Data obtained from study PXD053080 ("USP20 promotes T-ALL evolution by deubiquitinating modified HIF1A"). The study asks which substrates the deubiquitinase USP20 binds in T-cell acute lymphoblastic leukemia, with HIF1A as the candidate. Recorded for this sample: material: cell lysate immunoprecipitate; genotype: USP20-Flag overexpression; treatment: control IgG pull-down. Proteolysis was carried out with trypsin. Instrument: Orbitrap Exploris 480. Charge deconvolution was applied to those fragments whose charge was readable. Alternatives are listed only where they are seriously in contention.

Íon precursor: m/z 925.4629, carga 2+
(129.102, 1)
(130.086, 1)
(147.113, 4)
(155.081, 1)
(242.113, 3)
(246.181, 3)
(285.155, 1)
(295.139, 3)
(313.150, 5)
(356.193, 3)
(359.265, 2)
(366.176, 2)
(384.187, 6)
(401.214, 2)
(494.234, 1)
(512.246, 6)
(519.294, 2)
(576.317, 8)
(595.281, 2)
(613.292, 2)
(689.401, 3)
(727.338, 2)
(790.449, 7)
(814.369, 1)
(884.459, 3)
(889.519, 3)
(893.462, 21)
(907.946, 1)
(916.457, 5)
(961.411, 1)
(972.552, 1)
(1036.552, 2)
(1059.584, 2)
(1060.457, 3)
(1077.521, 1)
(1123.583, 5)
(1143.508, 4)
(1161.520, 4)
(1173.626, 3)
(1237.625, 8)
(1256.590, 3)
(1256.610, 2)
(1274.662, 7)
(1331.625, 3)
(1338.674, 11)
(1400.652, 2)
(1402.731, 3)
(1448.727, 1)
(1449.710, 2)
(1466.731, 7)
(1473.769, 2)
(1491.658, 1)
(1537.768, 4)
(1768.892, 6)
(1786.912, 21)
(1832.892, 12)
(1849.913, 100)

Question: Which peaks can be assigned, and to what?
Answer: y1+ = 147.113; y2+ = 246.181; y3+ = 359.265; y4+ = 519.294; y5+ = 576.317; y6+ = 689.401; y7+ = 790.449; y8+ = 889.519; y9+ = 1036.552; y10+ = 1123.583; y11+ = 1237.625; y12+ = 1338.674; y13+ = 1466.731; y14+ = 1537.768; b2+ = 155.081; b3+ = 242.113; b4+ = 313.150; b5+ = 384.187; b6+ = 512.246; b7+ = 613.292; b8+ = 727.338; b9+ = 814.369; b10+ = 961.411; b12+ = 1161.520; b14+ = 1331.625; b15+ = 1491.658; y1-H2O+ = 129.102; y1-NH3+ = 130.086; y9-CH4SO+ = 972.552; y10-CH4SO+ = 1059.584; y11-CH4SO+ = 1173.626; y13-CH4SO+ = 1402.731; y13-H2O+ = 1448.727; y13-NH3+ = 1449.710; y14-CH4SO+ = 1473.769; b4-H2O+ = 295.139; b5-H2O+ = 366.176; b6-H2O+ = 494.234; b7-H2O+ = 595.281; b12-H2O+ = 1143.508; b13-H2O+ = 1256.590; a4+ = 285.155; a5+ = 356.193; precursor-CH4SO++ = 893.462; precursor-H2O++ = 916.457; precursor+ = 1849.913

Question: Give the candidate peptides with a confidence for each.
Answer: PGSAAQTNSM[Oxidation]VTLGC[Carbamidomethyl]LVK
Confidence: almost certain, 99%
Could also be: nothing close